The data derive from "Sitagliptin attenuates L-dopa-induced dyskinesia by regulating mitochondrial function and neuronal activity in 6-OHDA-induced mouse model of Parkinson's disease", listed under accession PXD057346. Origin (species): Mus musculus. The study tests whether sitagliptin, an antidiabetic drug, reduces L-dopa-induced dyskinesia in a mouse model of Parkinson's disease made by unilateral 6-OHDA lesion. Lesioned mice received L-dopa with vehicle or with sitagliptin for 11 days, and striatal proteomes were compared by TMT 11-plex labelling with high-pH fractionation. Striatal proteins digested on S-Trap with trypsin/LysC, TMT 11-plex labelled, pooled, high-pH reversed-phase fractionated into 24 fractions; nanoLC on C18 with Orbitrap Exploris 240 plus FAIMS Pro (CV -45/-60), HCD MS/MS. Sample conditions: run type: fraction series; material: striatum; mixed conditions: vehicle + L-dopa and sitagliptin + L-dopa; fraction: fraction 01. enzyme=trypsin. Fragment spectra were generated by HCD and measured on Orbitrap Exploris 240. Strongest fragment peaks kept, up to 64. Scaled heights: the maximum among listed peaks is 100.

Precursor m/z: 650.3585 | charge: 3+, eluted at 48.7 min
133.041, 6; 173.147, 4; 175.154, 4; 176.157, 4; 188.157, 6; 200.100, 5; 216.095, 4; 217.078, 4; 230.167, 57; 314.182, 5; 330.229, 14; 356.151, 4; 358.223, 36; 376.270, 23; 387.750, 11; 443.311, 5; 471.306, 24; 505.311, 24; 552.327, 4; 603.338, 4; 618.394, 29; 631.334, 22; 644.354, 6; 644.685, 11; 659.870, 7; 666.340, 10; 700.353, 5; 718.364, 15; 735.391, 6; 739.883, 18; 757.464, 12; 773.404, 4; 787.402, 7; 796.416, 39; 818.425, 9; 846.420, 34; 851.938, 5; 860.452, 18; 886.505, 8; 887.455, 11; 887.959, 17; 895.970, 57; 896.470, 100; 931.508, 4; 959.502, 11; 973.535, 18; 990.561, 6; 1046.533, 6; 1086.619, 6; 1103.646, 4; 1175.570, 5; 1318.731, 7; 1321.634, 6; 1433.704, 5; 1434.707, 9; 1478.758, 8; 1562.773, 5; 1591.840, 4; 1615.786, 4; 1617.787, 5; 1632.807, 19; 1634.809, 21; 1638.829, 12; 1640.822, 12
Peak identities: 230.17: whole tag, 358.22: b1, 846.42: b5, 618.39: y3, 505.31: y2, 471.31: b2, 376.27: y1, 631.33: b3, 739.88: y10++, 973.54: y6-NH3, 718.36: b4, 330.23: a1, 757.46: y4-NH3, 387.75: y4++, 644.69: precursor-NH3+++, 959.50: b6, 666.34: b9++, 818.43: a5, 1478.76: y10, 886.51: y5-NH3, 659.87: y9++, 787.40: b11++, 1318.73: y9, 1086.62: y7-NH3, 1046.53: b7, 133.04: imm. C(cam), 644.35: precursor-H2O+++, 990.56: y6, 443.31: a2, 1175.57: b8, 700.35: b4-H2O, 1103.65: y7, 217.08: SE internal, 603.34: a3, 1591.84: y11, 216.10: SQ internal, 552.33: y7++, 931.51: a6
Leading candidate: (tmt)-QIC(cam)SQLSERLEK(tmt)
Reliability: high, 99%
Also possible: -
PTMs: a TMT 6/10/11-plex tag on the N-terminus, carbamidomethylation on C3 and a TMT 6/10/11-plex tag on K12; Elemental formula: C77[13C]8H147N21[15N]2O26S; Share of listed intensity explained: 56%; Bonds covered: 11 of 11; Taxon: Mus musculus; Stretches of unproven order: none